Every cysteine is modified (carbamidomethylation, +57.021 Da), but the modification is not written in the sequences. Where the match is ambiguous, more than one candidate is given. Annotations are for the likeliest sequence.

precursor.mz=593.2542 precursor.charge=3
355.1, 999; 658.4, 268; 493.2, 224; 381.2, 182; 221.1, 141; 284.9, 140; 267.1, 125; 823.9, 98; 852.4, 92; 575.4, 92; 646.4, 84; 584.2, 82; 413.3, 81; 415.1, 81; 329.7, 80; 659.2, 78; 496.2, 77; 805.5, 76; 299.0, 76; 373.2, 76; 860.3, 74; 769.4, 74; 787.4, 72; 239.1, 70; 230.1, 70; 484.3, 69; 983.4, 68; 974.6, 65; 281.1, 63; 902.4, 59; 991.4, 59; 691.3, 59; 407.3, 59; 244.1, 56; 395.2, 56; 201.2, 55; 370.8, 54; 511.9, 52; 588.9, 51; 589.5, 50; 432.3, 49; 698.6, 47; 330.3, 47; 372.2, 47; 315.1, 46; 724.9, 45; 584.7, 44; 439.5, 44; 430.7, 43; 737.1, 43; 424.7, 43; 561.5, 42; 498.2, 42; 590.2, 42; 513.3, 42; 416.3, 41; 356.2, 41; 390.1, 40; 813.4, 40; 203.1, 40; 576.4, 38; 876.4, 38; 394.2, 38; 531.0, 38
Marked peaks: 432.3: y3, 658.4: y5, 902.4: y7, 823.9: y14^2, 691.3: b6, 876.4: b8, 991.4: b9, 496.2: b9^2, 769.4: y6-H2O, 267.1: a2, 659.2: y5+i
Suggested sequence: MYSHDGNADEPEWVK, probability 99%
Mods: none
Monoisotopic mass: 1776.7413 Da
Matched intensity: 18%
Bond coverage: 6 of 14
Organism: Mus musculus
Termini: one end was not made by the enzyme

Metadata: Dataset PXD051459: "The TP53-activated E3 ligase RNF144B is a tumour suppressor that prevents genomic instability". Sample species: Mus musculus. Experimental condition: material: oncogene-expressing (E1A, HRas G12V) mouse embryonic fibroblasts; genotype: Rnf144b knockdown (shRNA); medium: DMEM with 10% FBS. Protease: trypsin. The spectra come from Orbitrap Eclipse, and fragmentation was by HCD. Low-resolution MS/MS; allow 0.5 m/z on fragment masses.